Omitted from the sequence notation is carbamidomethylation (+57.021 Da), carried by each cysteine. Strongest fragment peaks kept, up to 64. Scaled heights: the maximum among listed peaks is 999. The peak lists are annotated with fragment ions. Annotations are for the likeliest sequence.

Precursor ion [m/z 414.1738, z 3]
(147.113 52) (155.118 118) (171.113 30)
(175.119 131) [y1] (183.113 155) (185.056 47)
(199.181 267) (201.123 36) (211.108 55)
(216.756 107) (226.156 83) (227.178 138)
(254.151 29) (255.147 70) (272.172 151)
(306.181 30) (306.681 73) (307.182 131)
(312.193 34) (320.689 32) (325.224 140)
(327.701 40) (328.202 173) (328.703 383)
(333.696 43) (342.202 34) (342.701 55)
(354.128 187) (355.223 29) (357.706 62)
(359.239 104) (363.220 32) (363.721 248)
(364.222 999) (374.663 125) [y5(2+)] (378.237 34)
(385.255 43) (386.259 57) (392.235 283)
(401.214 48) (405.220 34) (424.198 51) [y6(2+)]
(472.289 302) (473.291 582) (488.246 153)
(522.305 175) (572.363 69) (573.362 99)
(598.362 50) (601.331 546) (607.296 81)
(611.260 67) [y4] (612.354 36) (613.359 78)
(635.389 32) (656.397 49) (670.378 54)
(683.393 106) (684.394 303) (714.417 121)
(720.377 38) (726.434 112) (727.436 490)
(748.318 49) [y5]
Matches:
- DDYVHEFCR	0.90
PTMs: only the fixed ones
Molecular formula: C53H73N15O18S
Theoretical neutral mass: 1239.4979 Da
Cleavages seen: 4 of 8
Organism: Bos taurus
Order not shown by the fragments: D1-Y3, E6-C8

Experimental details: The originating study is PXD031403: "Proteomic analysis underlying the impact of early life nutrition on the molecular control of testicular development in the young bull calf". Sampled organism(s): Bos taurus. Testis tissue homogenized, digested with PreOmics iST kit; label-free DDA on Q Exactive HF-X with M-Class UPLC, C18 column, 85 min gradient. Experimental condition: material: testes parenchyma. The proteins underwent trypsin digestion. Fragmentation mode: HCD.